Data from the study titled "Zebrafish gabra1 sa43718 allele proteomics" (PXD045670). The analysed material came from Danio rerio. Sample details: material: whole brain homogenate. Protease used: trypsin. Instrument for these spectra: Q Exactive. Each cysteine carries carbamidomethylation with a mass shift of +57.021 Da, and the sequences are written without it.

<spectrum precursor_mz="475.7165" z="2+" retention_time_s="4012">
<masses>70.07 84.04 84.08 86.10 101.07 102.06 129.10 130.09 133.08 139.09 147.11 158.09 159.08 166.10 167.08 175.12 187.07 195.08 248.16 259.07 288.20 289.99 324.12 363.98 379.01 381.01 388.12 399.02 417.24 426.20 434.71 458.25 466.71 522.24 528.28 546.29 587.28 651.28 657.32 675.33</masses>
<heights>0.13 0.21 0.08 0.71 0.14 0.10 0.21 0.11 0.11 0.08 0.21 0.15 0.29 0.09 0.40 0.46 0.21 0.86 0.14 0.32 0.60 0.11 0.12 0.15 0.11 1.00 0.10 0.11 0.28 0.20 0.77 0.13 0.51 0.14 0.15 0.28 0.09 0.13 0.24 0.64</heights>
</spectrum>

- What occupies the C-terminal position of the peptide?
  K (lysine).

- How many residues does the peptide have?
  9 residues long.

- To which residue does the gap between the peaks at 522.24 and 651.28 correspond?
  Between the peaks lies a gap of 129.04, matching glutamate (E), for which the residue mass is 129.04.

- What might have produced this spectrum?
  * DALEGM[Oxidation]NGK (high, 90%)
* QM[Oxidation]EEELR (very low, 5%)

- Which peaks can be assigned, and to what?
  147.11 (y1); 522.24 (y5); 651.28 (y6); 187.07 (b2); 129.10 (y1-H2O); 130.09 (y1-NH3); 587.28 (y6-CH4SO); 159.08 (a2); 466.71 (prec-H2O(2+)); 84.04 (immonium E-H2O); 84.08 (immonium K-NH3); 86.10 (immonium L/I); 102.06 (immonium E)